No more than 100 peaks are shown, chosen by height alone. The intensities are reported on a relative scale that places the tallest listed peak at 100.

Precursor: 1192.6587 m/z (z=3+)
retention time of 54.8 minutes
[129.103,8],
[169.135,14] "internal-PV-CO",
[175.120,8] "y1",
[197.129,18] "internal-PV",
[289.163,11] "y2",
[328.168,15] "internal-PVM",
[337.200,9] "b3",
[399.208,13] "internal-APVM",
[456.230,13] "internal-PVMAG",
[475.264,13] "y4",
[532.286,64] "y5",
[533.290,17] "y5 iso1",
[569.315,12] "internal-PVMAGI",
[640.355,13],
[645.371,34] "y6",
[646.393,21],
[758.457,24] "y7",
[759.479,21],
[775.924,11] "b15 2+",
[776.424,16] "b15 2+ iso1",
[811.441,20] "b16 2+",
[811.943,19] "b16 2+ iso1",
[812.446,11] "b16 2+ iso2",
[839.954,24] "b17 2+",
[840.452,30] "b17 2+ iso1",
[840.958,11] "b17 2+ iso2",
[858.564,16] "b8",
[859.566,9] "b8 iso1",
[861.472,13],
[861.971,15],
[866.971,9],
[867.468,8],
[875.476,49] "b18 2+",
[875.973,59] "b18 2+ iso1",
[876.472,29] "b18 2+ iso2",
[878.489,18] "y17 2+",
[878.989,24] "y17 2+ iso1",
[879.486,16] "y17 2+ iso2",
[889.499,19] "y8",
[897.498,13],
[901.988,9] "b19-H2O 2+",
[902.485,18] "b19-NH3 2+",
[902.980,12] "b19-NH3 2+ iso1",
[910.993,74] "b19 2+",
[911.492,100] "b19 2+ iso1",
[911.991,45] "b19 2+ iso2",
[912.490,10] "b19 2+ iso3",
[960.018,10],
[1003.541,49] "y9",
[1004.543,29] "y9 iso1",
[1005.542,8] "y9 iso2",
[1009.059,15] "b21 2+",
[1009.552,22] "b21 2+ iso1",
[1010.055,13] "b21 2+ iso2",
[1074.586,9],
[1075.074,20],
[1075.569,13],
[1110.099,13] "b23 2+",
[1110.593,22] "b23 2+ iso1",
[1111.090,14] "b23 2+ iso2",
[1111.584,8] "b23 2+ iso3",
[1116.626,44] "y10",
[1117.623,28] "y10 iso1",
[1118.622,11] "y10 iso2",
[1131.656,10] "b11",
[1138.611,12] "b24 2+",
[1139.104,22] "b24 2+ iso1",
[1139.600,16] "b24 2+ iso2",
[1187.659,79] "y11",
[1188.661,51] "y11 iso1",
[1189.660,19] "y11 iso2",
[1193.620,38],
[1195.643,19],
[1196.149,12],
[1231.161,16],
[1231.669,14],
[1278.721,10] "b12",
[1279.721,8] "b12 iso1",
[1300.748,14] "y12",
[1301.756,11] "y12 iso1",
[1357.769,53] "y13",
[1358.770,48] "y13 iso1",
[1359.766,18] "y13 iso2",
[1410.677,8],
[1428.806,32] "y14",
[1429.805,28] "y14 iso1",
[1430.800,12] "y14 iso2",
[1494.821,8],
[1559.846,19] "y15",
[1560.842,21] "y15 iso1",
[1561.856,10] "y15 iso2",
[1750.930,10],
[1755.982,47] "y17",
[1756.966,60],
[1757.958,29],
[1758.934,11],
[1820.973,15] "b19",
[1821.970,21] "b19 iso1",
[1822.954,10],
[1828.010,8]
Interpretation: AKHPLVIVGSEFSQGAGAAPVMAGIALNMLLGSVNR
Confidence: 0.99
Monoisotopic mass: 3574.9116 Da | Error: +11.9 ppm | Share of listed intensity explained: 81% | Bonds covered: 23 of 35 | Source protein: Menaquinone reductase, molybdopterin-binding-like subunit (qrcB, Q72E84) | Location: 324-359 | Taxon: Nitratidesulfovibrio vulgaris

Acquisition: Organisms in this study: Nitratidesulfovibrio vulgaris str. Hildenborough and Methanococcus maripaludis S2. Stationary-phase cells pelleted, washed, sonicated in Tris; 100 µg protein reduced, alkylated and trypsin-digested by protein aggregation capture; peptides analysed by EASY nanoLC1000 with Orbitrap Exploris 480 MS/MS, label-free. Experimental condition: material: whole cells; medium: CCMA medium, anaerobic, 37 °C; time: stationary phase. Enzymatic digestion was performed using trypsin. These are HCD spectra acquired on Orbitrap Exploris 480.